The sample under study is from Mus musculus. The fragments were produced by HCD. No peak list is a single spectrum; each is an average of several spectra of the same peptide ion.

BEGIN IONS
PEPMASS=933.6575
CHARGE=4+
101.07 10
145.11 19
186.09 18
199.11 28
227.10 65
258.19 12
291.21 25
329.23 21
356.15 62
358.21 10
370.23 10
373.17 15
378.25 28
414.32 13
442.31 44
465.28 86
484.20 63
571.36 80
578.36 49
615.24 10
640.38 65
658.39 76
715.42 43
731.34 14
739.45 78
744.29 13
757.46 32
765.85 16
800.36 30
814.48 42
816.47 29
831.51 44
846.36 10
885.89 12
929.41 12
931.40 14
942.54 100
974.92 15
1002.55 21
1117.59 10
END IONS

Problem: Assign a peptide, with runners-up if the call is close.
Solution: [iTRAQ4plex]-IALESVGQPEEQMESGNC[Carbamidomethyl]S[Phospho]GGDDDWTHLSSK[iTRAQ4plex]
Probability: 95%
Lower-ranked matches: [iTRAQ4plex]-IALESVGQPEEQMES[Phospho]GNC[Carbamidomethyl]SGGDDDWTHLSSK[iTRAQ4plex] - 5%
Positional isomers that this scan does not fully resolve.

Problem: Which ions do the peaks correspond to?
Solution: 291.21 = y1; 378.25 = y2; 465.28 = y3; 578.36 = y4; 715.42 = y5; 358.21 = y5^2+; 816.47 = y6; 1002.55 = y7; 731.34 = y12^2+; 258.19 = b1; 329.23 = b2; 442.31 = b3; 571.36 = b4; 658.39 = b5; 757.46 = b6; 814.48 = b7; 942.54 = b8; 765.85 = y13-98^2+; 931.40 = y16-98^2+; 974.92 = y17-98^2+; 640.38 = b5-18; 739.45 = b6-18; 414.32 = a3; 929.41 = precursor-17^4+; 186.09 = internal-GQ; 199.11 = internal-PE-28; 227.10 = internal-PE; 356.15 = internal-PEE; 373.17 = internal-ESVG; 484.20 = internal-QPEE; 615.24 = internal-PEEQM; 744.29 = internal-PEEQME; 101.07 = immonium Q; 145.11 = whole tag